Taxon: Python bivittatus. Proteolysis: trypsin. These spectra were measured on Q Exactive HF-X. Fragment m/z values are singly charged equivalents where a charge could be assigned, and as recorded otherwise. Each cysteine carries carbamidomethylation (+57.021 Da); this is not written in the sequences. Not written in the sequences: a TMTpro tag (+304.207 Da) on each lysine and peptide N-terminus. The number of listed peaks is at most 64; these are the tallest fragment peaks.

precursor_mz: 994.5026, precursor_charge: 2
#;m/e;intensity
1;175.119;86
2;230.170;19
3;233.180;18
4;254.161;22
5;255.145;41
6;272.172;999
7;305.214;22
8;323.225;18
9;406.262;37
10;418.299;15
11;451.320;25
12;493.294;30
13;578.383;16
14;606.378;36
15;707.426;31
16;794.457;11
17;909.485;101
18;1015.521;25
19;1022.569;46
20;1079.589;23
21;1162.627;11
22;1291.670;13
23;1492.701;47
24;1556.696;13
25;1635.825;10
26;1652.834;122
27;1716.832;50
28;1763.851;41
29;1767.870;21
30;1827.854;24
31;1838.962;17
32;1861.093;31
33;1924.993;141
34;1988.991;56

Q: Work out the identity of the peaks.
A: 175.119 is y1; 272.172 is y2; 406.262 is b1; 493.294 is b2; 606.378 is b3; 707.426 is b4; 794.457 is b5; 909.485 is b6; 1022.569 is b7; 1079.589 is b8; 1716.832 is b13; 254.161 is y2-H2O; 255.145 is y2-NH3; 1015.521 is y9-CH4SO; 1162.627 is b9-CH4SO; 1291.670 is b10-CH4SO; 1652.834 is b13-CH4SO; 578.383 is a3; 305.214 is intact tag

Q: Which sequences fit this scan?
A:
  TSITSDIGM(+15.99)EFVDPR, probability 0.99

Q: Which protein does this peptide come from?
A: Beta-sarcoglycan (SGCB, A0A9F3W0X4), residues 139 to 153.

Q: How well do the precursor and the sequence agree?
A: The theoretical value, m/z 994.5019, yields a relative error of +0.7 ppm.

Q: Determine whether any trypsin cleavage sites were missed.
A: Zero missed sites.